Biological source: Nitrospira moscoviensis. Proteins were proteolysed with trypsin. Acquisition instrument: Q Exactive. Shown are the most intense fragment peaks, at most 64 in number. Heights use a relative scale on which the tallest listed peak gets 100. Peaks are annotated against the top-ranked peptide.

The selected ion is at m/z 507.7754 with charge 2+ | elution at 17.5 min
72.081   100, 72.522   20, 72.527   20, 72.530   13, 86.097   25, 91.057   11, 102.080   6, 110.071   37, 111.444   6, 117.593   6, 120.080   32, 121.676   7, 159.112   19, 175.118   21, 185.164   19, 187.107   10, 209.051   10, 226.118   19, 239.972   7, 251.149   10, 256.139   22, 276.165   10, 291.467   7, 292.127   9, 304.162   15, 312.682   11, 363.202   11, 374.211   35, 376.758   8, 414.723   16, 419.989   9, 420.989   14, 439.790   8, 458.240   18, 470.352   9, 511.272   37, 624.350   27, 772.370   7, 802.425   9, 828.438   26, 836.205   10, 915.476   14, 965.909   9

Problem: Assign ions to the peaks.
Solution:
72.081	immonium V
86.097	immonium L/I
110.071	immonium H
120.080	immonium F
159.112	a(2)
175.118	y(1)
187.107	b(2)
226.118	b(3)-H2O
251.149	internal-LH
256.139	y(4)(2+)
292.127	internal-SGF
304.162	y(5)-NH3(2+)
312.682	y(5)(2+)
374.211	y(3)
414.723	y(7)(2+)
458.240	y(8)(2+)
511.272	y(4)
624.350	y(5)
828.438	y(7)
915.476	y(8)

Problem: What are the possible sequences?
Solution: VSGFLHQAR
Match confidence: 0.99

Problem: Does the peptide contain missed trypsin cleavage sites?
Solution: No, none.

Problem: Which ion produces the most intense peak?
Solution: Identity of m/z 72.081: immonium V - the immonium ion of valine.

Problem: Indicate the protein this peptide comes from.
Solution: Corrinoid adenosyltransferase (yvqK, A0A0K2GBC6), residues 129 to 137.

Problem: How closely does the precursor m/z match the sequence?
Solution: m/z calculated: 507.7776. Resulting error: -4.3 ppm.